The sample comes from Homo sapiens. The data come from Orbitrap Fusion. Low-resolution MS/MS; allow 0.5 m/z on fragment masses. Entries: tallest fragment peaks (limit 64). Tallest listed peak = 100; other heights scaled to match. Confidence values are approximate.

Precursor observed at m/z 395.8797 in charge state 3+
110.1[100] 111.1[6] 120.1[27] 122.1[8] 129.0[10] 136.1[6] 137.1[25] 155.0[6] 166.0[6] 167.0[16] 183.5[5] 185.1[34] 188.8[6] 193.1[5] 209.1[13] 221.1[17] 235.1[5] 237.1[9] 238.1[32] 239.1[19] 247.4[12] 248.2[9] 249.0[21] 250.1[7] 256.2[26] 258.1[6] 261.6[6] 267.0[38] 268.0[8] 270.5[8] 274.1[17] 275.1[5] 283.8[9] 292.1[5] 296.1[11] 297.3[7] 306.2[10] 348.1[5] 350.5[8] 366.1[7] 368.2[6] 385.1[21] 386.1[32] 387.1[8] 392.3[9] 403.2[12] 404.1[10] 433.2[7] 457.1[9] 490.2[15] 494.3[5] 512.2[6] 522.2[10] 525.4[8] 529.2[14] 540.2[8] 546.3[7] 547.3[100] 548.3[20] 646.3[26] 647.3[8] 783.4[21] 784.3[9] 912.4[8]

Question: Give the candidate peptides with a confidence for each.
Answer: K[+8.0142]HEHVGSFAR[+10.0083]
Estimated confidence: 0.99

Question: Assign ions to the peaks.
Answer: H immonium at 110.1, F immonium at 120.1, y_1 at 185.1, y_2-H2O at 238.1, b_2 or y_5++ at 274.1, y_9+++ at 350.5, b_3-H2O or y_3-H2O at 385.1, b_3-NH3 or y_3-NH3 at 386.1, y_7++ or b_7++ at 392.3, y_3 or b_3 at 403.2, y_4 at 490.2, a_4 at 512.2, b_4-H2O at 522.2, y_9++ at 525.4, y_5-H2O at 529.2, b_4 at 540.2, y_5 at 547.3, y_5 iso1 at 548.3, y_6 at 646.3, y_6 iso1 at 647.3, y_7 or b_7 at 783.4